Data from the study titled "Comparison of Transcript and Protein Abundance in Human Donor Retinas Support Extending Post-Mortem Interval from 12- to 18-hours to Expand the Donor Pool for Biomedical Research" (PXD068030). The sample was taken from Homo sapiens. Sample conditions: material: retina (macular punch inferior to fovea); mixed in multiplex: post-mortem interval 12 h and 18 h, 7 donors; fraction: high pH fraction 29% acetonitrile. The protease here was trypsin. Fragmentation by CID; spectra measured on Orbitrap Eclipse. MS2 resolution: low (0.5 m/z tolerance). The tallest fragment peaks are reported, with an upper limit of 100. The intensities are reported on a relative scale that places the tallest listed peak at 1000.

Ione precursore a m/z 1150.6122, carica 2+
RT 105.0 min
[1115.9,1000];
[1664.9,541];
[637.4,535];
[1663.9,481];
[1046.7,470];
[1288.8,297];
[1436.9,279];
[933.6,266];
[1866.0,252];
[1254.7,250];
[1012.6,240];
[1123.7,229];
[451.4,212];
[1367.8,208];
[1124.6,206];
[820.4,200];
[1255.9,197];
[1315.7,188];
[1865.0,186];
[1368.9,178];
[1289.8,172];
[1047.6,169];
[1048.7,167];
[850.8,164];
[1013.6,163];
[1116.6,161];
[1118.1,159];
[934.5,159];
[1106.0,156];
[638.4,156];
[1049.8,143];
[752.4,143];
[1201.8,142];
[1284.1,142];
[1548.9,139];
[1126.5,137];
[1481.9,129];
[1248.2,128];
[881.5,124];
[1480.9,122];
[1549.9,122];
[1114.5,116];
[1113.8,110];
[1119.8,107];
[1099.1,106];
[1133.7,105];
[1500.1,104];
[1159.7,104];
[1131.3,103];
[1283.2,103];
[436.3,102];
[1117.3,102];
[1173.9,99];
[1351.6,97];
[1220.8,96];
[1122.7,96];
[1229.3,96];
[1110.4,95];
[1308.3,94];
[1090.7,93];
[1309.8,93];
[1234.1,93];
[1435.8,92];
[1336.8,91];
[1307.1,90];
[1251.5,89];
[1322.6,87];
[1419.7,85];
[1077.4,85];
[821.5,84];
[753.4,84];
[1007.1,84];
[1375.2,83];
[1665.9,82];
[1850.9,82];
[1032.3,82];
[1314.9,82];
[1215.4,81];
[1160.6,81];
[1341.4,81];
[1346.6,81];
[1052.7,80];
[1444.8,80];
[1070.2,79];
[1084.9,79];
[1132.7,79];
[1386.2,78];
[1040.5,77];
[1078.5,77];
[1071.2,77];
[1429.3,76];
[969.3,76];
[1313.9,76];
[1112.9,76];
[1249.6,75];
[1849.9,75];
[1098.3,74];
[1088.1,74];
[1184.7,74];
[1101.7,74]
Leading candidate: [TMTpro]-MGPTELLIEMEDWK[TMTpro], 99%
Modifications: a TMTpro tag on the N-terminus and a TMTpro tag on K14; Monoisotopic mass: 2299.2089 Da; Matched intensity: 46%; Protein: Fibrinogen beta chain (FGB, P02675); Organism: Homo sapiens; Observed mass: 2299.210 Da
Peak identities: 451.4 [y(1)+], 637.4 [y(2)+], 752.4 [y(3)+], 881.5 [y(4)+], 1012.6 [y(5)+], 1254.7 [y(7)+], 1367.8 [y(8)+], 1480.9 [y(9)+], 1865.0 [y(13)+], 436.3 [b(1)+], 820.4 [b(5)+], 933.6 [b(6)+], 1046.7 [b(7)+], 1159.7 [b(8)+], 1288.8 [b(9)+], 1419.7 [b(10)+], 1548.9 [b(11)+], 1663.9 [b(12)+], 1849.9 [b(13)+], 638.4 [y(2)+ isotope], 753.4 [y(3)+ isotope], 821.5 [b(5)+ isotope], 934.5 [b(6)+ isotope], 1013.6 [y(5)+ isotope], 1047.6 [b(7)+ isotope], 1160.6 [b(8)+ isotope], 1255.9 [y(7)+ isotope], 1289.8 [b(9)+ isotope], 1368.9 [y(8)+ isotope], 1481.9 [y(9)+ isotope], 1549.9 [b(11)+ isotope], 1664.9 [b(12)+ isotope], 1850.9 [b(13)+ isotope], 1866.0 [y(13)+ isotope]